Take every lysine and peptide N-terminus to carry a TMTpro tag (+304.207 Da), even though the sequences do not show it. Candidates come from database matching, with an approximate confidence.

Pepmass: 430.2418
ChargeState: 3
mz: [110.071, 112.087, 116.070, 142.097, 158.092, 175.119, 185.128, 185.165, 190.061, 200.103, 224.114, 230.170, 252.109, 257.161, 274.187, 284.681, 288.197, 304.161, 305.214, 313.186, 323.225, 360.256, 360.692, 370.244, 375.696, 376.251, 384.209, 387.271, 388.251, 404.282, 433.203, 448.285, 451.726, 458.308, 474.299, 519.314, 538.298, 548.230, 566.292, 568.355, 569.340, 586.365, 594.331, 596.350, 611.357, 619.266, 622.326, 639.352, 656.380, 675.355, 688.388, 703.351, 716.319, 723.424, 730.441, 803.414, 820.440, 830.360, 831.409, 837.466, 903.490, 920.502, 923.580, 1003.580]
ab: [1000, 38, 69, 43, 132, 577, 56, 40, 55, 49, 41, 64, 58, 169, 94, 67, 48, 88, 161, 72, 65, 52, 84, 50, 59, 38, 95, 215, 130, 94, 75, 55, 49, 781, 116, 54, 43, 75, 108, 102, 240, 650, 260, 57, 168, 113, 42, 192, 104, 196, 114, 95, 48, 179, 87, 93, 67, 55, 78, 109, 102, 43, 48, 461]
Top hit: M[Oxidation]NHQALVR (near certain)
Mods: oxidation on M1; Chemical formula: C48[13C]7H94N16[15N]2O15S; Theoretical neutral mass: 1287.7042 Da; Mass error: -0.5 ppm; Share of listed intensity explained: 63%; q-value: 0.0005; Taxon: Mus musculus; Observed mass: 1287.704 Da; Order taken from the database: none
Explained peaks: 175.119 = y1; 274.187 = y2; 387.271 = y3; 458.308 = y4; 586.365 = y5; 723.424 = y6; 837.466 = y7; 566.292 = b2; 703.351 = b3; 831.409 = b4; 451.726 = b5++; 158.092 = y1-NH3; 257.161 = y2-NH3; 370.244 = y3-NH3; 569.340 = y5-NH3; 820.440 = y7-NH3; 639.352 = b3-CH4SO; 538.298 = a2; 675.355 = a3; 803.414 = a4; 185.128 = int(AL); 200.103 = int(QA); 224.114 = int(NH-CO); 252.109 = int(NH); 313.186 = int(QAL); 110.071 = H immonium; 112.087 = R-NH3 immonium; 305.214 = whole tag

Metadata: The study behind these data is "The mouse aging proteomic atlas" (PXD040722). Organism: Mus musculus. Experimental condition: strain: C57BL/6J; genotype: wild type; mixed in run: ages 6, 15, 24 and 30 months. Proteins were subjected to digestion with trypsin. For these measurements the instrument was Orbitrap Fusion Lumos.